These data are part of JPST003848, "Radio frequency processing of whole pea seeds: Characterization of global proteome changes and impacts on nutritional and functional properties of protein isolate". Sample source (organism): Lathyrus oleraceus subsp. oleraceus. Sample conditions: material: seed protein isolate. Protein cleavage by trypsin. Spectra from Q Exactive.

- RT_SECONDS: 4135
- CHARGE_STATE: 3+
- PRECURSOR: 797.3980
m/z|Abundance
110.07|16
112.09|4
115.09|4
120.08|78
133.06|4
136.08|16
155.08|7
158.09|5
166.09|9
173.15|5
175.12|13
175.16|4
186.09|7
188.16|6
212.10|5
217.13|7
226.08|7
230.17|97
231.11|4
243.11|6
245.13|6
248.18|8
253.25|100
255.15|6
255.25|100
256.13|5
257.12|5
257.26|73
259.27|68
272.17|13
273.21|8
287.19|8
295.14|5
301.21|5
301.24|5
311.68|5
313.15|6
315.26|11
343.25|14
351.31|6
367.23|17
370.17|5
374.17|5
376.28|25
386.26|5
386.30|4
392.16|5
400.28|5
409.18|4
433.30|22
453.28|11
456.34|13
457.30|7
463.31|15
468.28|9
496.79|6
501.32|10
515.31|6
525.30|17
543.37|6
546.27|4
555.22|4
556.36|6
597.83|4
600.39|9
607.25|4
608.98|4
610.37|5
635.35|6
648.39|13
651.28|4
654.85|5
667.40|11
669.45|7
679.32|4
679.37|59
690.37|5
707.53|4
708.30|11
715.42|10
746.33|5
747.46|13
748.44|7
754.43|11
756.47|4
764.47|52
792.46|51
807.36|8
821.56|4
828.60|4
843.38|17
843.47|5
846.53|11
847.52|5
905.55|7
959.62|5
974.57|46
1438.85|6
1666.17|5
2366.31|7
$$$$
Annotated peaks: 110.07 is immonium H | 120.08 is immonium F | 166.09 is y1+ | 212.10 is int(GPG) | 230.17 is tag ion | 243.11 is int(NAG) | 256.13 is int(TGP) | 257.12 is int(ANA) | 311.68 is b4++ | 313.15 is y2+ | 367.23 is b1+ | 370.17 is int(PGTN) | 453.28 is b7++ | 468.28 is b2+ | 496.79 is b8++ | 525.30 is b3+ | 597.83 is b10++ | 654.85 is b11++ | 679.37 is b5+ | 690.37 is b12++ | 764.47 is a6+ | 792.46 is b6+ | 905.55 is b7+ | 974.57 is b8-H2O+
Suggested sequence: [TMT6plex]-HTGPGILSMANAGPGTNGSQFF
Chance of being right: 0.99
Lower-ranked matches: none found
Molecular formula: C102[13C]4H161N28[15N]O32S; Calculated monoisotopic mass: 2389.1688 Da; Intensity explained: 37%; Cleavages seen: 13 of 21; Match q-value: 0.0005; Specificity: one end was not made by the enzyme; Order not fixed by the main ion series: M9-A10, G13-Q20